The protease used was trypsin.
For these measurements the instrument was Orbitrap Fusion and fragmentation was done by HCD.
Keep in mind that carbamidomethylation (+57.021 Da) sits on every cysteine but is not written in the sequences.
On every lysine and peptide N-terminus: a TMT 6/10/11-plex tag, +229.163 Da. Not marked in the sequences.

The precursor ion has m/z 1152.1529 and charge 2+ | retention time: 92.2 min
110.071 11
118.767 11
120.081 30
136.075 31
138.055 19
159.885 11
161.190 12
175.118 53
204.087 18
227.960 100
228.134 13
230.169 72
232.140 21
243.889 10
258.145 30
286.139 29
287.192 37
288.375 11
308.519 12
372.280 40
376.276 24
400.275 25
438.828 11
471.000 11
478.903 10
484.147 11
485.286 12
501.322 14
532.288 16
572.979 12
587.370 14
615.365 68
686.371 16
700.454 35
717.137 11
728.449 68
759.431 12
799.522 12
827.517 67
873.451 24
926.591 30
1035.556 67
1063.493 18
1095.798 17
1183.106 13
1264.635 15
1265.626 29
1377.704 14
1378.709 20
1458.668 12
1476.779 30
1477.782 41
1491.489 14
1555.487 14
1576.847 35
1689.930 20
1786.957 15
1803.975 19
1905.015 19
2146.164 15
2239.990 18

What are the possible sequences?
GITNLVVIGGDGSLTGANLFR, 99%

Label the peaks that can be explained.
- 120.081: imm F
- 175.118: y1
- 228.134: int. IGG
- 230.169: cleaved tag
- 258.145: int. GSL
- 287.192: b1
- 372.280: a2
- 400.275: b2
- 501.322: b3
- 532.288: y4-17
- 587.370: a4
- 615.365: b4
- 700.454: a5
- 728.449: b5
- 799.522: a6
- 827.517: b6
- 926.591: b7
- 1035.556: y10
- 1264.635: y13
- 1377.704: y14
- 1378.709: y14 M+1
- 1476.779: y15
- 1477.782: y15 M+1

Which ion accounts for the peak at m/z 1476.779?
What appears at m/z 1476.779 is y15, namely the last 15 residues (VIGGDGSLTGANLFR), charge 1+.

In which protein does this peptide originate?
ATP-dependent 6-phosphofructokinase (Pfk, P52034), residues 111 to 131; number of other genes with the same peptide: 2.